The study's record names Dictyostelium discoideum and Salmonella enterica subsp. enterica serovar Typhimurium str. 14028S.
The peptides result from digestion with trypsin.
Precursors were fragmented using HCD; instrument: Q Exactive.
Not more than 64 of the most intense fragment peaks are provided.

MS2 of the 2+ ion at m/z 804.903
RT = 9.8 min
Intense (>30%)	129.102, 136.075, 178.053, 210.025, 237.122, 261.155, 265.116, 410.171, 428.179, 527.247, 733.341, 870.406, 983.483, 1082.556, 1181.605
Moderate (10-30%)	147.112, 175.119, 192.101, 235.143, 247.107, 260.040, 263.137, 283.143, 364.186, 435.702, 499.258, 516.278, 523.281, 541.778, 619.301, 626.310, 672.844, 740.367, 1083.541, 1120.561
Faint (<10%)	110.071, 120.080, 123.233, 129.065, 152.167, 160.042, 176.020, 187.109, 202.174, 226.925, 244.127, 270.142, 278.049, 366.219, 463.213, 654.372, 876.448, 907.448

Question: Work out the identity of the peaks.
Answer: 147.112 y1 | 261.155 y2 | 463.213 y4 | 619.301 y6 | 733.341 y7 | 870.406 y8 | 435.702 y8^2+ | 983.483 y9 | 1082.556 y10 | 541.778 y10^2+ | 1181.605 y11 | 672.844 y12^2+ | 265.116 b2 | 428.179 b3 | 527.247 b4 | 626.310 b5 | 876.448 b7 | 129.102 y1-18 | 244.127 y2-17 | 247.107 b2-18 | 410.171 b3-18 | 237.122 a2 | 235.143 YV-28 internal | 263.137 YV internal | 364.186 TYV internal | 110.071 immonium H | 136.075 immonium Y

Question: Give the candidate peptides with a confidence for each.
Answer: YTYVVIHNGVSDNK
Confidence in the match: high

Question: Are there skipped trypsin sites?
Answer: No site was missed.

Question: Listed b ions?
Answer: b2, b3, b4, b5 and b7.